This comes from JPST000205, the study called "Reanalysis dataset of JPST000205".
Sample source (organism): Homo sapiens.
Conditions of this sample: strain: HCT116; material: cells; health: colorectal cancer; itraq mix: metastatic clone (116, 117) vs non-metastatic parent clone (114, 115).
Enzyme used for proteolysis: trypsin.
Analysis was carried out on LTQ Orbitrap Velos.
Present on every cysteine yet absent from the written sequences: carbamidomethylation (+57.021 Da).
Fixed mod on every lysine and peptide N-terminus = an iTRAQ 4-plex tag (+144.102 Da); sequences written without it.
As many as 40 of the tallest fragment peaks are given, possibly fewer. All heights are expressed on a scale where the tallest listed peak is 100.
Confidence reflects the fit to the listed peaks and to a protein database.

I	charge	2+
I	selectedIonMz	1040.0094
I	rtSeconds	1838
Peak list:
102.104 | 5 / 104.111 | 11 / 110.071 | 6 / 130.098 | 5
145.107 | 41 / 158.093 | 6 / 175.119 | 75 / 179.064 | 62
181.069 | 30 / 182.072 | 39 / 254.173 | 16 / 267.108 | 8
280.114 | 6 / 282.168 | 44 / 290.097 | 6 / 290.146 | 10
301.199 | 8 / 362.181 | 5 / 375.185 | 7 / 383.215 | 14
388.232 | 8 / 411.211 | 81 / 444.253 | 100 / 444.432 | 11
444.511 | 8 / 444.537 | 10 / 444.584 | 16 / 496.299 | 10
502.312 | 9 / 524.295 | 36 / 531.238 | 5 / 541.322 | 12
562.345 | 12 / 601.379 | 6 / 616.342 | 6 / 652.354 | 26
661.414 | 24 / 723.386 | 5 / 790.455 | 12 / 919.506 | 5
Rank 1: HELQANCYEEVKDR
ID confidence: 0.99
Lower-ranked matches: none found
Molecular formula: C82[13C]6H139N25[15N]2O29S
Calculated monoisotopic mass: 2078.0095 Da
Precursor error: -2.5 ppm
Share of listed intensity explained: 48%
Bond coverage: 10 of 13
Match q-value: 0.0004
Precursor neutral mass: 2078.004 Da
Matched peaks: 411.21 (b_2+), 175.12 (y_1+), 282.17 (b_1+), 524.30 (b_3+), 652.35 (b_4+), 661.41 (y_4+), 254.17 (a_1+), 383.22 (a_2+), 562.35 (y_3+), 790.46 (y_5+), 496.30 (a_3+), 290.15 (y_2+), 388.23 (int(KD)), 158.09 (y_1-NH3+), 110.07 (Imm-H), 616.34 (int(EVKD)), 723.39 (b_5+)